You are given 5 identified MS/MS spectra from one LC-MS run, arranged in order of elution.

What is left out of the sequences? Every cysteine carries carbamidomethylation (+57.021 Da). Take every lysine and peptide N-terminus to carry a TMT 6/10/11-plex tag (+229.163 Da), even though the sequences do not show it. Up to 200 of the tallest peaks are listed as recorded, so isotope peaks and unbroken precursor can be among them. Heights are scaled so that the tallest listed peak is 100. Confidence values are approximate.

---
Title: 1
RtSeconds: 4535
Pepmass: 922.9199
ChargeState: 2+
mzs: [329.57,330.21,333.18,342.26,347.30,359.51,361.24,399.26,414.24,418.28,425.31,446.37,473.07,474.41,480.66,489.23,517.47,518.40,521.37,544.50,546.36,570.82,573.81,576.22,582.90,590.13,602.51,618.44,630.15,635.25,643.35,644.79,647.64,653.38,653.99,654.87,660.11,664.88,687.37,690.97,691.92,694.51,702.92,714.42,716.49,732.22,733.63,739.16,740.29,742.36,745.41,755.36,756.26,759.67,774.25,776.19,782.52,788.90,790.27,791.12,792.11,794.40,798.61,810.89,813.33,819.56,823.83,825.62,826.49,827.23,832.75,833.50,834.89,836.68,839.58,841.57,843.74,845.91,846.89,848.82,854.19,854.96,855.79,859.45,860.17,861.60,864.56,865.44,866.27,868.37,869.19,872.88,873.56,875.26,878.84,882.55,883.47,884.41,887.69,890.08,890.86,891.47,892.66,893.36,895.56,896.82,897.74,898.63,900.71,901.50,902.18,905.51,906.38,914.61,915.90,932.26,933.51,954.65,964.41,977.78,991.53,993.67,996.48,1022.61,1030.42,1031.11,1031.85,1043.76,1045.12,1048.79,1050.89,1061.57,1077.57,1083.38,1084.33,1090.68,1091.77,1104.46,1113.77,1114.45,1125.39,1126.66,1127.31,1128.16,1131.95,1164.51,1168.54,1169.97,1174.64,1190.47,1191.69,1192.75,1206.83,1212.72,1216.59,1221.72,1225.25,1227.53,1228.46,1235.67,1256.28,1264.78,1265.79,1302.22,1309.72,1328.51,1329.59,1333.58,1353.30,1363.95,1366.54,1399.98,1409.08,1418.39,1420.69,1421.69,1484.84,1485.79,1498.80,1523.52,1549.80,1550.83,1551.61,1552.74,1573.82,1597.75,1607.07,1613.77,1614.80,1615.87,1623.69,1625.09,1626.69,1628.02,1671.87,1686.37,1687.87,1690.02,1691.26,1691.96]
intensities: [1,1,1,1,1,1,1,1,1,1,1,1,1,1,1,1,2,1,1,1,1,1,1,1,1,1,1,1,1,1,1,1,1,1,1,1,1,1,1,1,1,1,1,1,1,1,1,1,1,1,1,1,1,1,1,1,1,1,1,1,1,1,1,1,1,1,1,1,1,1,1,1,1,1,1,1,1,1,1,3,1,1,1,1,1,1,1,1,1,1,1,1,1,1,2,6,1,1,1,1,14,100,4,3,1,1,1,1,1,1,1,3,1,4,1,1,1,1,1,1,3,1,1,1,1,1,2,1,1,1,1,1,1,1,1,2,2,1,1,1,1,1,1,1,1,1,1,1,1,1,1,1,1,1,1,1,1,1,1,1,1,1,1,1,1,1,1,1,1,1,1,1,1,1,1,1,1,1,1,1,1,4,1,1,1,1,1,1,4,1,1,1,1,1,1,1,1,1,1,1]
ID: MGVTNCVVTCM(+15.99)DGR, 0.90
Intensity explained: 2%
Peak assignments:
991.53  b7
1090.68  b8

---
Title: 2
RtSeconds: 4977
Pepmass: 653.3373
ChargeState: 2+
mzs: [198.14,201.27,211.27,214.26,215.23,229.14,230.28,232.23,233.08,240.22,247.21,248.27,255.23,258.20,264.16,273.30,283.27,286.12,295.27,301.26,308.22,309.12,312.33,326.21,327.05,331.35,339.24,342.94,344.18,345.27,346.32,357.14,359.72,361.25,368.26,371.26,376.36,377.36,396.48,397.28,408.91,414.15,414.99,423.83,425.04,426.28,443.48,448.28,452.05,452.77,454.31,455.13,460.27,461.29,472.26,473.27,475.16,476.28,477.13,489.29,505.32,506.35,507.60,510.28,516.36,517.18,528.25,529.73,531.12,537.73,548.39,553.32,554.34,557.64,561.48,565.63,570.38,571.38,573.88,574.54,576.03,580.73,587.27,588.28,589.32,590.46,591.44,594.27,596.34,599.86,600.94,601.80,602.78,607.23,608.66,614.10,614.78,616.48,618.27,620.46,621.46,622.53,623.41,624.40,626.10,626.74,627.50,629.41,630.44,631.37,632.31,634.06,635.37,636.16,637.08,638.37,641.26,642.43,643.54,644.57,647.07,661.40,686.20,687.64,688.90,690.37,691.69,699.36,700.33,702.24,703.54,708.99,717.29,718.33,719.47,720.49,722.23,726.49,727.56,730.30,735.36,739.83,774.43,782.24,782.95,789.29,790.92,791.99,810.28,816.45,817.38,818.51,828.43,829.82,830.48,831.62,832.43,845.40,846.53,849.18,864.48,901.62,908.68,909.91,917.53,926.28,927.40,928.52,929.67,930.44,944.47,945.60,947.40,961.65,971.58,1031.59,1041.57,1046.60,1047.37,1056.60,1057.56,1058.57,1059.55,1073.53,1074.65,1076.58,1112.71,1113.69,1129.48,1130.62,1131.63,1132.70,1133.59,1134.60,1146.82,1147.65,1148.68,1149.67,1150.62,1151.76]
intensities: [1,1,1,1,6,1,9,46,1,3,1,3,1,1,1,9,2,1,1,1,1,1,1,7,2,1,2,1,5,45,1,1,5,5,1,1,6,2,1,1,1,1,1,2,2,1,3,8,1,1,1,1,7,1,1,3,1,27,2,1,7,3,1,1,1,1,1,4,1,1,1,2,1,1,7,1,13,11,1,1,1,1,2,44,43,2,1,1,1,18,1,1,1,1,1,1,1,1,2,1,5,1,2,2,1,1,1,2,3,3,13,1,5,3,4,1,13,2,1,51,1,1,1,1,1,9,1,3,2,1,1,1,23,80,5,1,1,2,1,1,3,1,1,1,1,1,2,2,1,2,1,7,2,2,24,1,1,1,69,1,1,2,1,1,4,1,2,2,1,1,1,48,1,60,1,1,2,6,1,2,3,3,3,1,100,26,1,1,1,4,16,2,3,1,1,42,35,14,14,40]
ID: DMLEQVEGR, 0.99
Intensity explained: 59%
Peak assignments:
215.23  y2-NH3
232.23  y2
344.18  y3-NH3
345.27  b1
361.25  y3
448.28  a2
460.27  y4
461.29  y4 13C
476.28  b2
477.13  b2 13C
561.48  a3
570.38  y5-H2O
588.28  y5
644.57  parent-H2O²⁺
690.37  a4
699.36  y6-H2O
717.29  y6
718.33  b4
719.47  b4 13C
818.51  a5
828.43  b5-H2O
830.48  y7
831.62  y7 13C
846.53  b5
917.53  a6
928.52  b6-NH3
929.67  b6-NH3 13C
945.60  b6
961.65  y8
1046.60  a7
1056.60  b7-H2O
1057.56  b7-NH3
1074.65  b7
1131.63  b8
1132.70  b8 13C

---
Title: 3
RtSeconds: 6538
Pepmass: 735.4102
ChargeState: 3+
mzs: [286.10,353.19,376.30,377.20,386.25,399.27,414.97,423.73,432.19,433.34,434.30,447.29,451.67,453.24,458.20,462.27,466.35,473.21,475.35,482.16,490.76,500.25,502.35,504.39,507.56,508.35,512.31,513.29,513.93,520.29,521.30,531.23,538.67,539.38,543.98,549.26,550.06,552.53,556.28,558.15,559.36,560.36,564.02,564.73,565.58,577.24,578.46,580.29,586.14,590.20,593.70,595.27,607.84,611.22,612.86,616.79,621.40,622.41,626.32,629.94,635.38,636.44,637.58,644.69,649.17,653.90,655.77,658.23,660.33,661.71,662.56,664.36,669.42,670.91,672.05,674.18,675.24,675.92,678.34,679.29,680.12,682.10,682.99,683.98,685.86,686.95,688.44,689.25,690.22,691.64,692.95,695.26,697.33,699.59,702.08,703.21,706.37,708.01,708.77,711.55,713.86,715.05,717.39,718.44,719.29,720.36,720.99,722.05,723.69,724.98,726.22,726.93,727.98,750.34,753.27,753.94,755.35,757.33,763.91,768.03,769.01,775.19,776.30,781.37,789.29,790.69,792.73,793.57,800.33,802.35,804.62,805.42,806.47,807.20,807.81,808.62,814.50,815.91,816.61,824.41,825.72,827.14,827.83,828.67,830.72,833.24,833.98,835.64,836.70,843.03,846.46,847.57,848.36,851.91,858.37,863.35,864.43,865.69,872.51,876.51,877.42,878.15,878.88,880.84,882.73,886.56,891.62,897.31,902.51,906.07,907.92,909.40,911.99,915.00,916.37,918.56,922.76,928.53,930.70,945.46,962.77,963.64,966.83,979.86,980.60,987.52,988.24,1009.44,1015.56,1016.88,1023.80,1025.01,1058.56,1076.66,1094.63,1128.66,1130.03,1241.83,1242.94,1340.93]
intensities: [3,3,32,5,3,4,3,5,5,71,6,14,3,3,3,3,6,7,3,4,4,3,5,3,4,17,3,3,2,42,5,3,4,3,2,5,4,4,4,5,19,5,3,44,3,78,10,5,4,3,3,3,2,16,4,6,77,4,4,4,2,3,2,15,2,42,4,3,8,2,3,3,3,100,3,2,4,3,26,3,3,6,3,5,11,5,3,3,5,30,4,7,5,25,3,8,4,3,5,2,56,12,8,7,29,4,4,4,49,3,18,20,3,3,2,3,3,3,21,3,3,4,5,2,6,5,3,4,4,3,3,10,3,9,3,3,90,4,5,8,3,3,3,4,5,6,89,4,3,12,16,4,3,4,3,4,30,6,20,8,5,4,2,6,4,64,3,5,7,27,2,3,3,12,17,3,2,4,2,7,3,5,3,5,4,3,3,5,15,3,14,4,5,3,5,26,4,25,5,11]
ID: EVGASDNLIIVGETGSGK, 0.99
Intensity explained: 52%
Peak assignments:
376.30  y1
377.20  y1 13C
433.34  y2
434.30  y2 13C
458.20  b2
508.35  b8²⁺
520.29  y3
521.30  y3 13C
559.36  y4-H2O
564.73  b9²⁺
577.24  y4
621.40  b10²⁺
660.33  y5-H2O
670.91  b11²⁺
678.34  y5
679.29  y5 13C
699.59  b12²⁺
763.91  b13²⁺
805.42  b14-H2O²⁺
807.20  y6
814.50  b14²⁺
833.98  b15-H2O²⁺
843.03  b15²⁺
846.46  y7-H2O
847.57  y7-H2O 13C
864.43  y7
886.56  b16²⁺
902.51  b7
906.07  b17-H2O²⁺
1015.56  b8
1076.66  y9
1128.66  b9
1241.83  b10
1242.94  b10 13C
1340.93  b11

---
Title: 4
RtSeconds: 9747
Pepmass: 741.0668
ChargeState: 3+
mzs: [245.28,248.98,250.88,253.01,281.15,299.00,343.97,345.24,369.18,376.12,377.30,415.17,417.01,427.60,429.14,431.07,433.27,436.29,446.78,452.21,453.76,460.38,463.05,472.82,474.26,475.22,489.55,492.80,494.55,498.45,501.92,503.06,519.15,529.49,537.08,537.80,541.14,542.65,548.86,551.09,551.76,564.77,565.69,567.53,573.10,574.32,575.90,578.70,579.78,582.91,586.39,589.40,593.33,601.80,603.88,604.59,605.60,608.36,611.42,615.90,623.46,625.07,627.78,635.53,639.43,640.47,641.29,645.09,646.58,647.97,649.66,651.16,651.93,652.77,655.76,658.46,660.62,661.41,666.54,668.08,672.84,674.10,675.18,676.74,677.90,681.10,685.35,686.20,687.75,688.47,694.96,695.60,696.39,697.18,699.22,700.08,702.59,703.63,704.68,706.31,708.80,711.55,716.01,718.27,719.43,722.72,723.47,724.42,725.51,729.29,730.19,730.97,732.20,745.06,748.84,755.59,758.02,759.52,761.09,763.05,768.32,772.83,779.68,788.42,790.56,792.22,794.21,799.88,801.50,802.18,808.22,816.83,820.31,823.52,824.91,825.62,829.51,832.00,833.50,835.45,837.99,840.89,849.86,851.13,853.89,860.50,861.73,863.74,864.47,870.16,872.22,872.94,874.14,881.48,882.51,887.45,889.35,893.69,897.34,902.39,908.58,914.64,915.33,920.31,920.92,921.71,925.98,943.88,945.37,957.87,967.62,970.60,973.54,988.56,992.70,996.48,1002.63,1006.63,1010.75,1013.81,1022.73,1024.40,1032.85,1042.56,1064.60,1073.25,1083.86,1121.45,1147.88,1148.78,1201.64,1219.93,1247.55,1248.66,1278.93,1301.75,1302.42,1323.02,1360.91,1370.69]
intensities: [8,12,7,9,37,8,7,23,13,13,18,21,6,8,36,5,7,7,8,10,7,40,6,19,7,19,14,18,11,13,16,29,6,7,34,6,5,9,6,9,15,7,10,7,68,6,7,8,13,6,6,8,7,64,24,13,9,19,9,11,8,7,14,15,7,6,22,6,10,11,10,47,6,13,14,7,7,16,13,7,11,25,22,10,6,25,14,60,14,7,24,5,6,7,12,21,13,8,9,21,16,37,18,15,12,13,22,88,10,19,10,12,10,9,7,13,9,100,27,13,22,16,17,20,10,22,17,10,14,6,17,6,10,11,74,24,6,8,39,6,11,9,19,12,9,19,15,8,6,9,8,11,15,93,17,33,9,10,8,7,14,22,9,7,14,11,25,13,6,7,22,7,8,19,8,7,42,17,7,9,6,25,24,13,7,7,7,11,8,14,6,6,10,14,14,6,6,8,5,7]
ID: NANCLSIAEVSFLLDGIR, 0.90
Intensity explained: 25%
Peak assignments:
345.24  y3
415.17  b2
460.38  y4
529.49  b3
573.10  y5
601.80  b9²⁺
651.16  b10²⁺
686.20  y6 or b11-H2O²⁺
694.96  b11²⁺
759.52  b12-H2O²⁺
824.91  b13²⁺
833.50  y7
881.48  b14²⁺
889.35  b6
967.62  b16²⁺
1002.63  b7
1148.78  y10
1301.75  b10

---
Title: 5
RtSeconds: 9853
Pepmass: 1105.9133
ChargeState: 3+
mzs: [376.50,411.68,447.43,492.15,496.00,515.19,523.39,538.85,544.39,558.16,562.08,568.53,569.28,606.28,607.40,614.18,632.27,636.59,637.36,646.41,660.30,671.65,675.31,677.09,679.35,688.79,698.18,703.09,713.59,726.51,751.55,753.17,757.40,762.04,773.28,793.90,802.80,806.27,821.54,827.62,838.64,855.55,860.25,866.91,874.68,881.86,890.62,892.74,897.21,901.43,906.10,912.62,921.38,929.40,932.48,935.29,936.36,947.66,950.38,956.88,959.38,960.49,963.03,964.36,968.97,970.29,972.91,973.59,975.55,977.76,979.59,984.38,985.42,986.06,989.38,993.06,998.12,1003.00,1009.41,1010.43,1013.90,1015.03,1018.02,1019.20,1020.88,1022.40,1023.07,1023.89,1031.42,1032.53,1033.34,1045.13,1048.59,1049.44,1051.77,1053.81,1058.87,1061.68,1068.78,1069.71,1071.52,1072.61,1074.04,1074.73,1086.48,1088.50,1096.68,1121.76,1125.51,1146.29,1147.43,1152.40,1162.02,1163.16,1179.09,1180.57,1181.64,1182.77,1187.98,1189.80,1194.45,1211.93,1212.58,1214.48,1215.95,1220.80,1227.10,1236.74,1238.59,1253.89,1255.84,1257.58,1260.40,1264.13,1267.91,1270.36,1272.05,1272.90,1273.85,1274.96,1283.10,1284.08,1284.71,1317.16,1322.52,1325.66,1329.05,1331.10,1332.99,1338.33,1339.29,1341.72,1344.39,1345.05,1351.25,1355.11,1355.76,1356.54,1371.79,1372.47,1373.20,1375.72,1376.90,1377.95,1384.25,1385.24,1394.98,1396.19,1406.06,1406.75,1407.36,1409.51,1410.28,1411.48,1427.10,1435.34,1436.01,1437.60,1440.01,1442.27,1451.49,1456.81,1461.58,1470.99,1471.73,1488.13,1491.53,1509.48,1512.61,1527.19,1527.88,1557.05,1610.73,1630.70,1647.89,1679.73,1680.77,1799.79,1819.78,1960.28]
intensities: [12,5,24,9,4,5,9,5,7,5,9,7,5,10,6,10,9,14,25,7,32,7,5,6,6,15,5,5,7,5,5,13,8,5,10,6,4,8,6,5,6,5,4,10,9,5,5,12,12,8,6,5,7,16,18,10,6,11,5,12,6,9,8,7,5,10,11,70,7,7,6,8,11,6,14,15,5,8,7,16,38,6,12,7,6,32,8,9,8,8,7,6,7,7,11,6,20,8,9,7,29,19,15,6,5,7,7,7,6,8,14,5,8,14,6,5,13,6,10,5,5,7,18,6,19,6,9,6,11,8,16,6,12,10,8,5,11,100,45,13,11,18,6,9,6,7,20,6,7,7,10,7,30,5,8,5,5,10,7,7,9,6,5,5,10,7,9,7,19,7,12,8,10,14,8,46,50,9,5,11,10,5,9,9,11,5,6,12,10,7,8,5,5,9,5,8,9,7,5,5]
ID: YVISEYSPLLDSSNM(+15.99)VPTDWLNVAK, 0.99
Intensity explained: 23%
Peak assignments:
376.50  y1
447.43  y2
492.15  b2
660.30  y4
821.54  b5
972.91  b15²⁺
984.38  b6
1013.90  b16-H2O²⁺
1018.02  y16²⁺
1022.40  b16²⁺
1071.52  b7
1072.61  b7 13C
1272.05  b20²⁺
1272.90  y9
1273.85  y9 13C
1329.05  b21²⁺
1356.54  y22²⁺
1371.79  y10
1394.98  b10
1435.34  b23²⁺
1470.99  b24²⁺

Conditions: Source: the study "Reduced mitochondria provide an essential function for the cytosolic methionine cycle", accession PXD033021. Organism: Paratrimastix pyriformis. Recorded for this sample: material: cells; tmt channels: differential centrifugation subcellular fractions (LOPIT). Peptides were generated by digestion with trypsin. Acquisition: CID on Orbitrap Fusion. MS2 resolution: low (0.5 m/z tolerance).